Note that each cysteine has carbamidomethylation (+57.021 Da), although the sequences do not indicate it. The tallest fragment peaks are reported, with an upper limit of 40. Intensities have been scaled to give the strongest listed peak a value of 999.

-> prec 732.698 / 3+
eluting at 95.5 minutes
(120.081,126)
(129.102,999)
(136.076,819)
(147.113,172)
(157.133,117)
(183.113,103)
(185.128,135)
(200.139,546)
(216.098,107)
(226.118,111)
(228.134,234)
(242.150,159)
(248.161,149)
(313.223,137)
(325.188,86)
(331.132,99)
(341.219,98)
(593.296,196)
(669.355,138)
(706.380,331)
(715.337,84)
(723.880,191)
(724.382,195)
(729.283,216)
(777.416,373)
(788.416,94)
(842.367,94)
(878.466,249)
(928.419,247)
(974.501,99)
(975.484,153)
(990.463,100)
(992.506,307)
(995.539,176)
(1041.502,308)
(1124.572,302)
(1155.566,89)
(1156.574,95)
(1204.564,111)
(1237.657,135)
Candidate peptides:
- AKPGAVCEDLYNTAIDMVTK | good, 90%
PTMs: only the fixed ones
Intensity explained: 74%
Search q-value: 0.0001
Residues the ladder does not order: A1-K2, P3-D9, D16-V18
Fragment matches:
129.102: y1-H2O
136.076: Imm-Y
147.113: y1
157.133: AI-CO internal
183.113: b2-NH3
185.128: AI internal
200.139: b2
216.098: NT internal
226.118: PGA internal
228.134: GAV internal
248.161: y2
325.188: PGAV internal
593.296: y5
706.380: y6
777.416: y7
878.466: y8
928.419: b9
974.501: y9-H2O
975.484: y9-NH3
990.463: y18-NH3 2+
992.506: y9
1041.502: b10
1155.566: y10
1156.574: y10 isotope
1204.564: b11

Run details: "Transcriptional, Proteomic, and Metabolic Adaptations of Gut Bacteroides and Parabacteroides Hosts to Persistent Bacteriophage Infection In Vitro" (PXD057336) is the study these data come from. Protease used: trypsin. Fragmentation was carried out by HCD, with Orbitrap Exploris 480 as the instrument.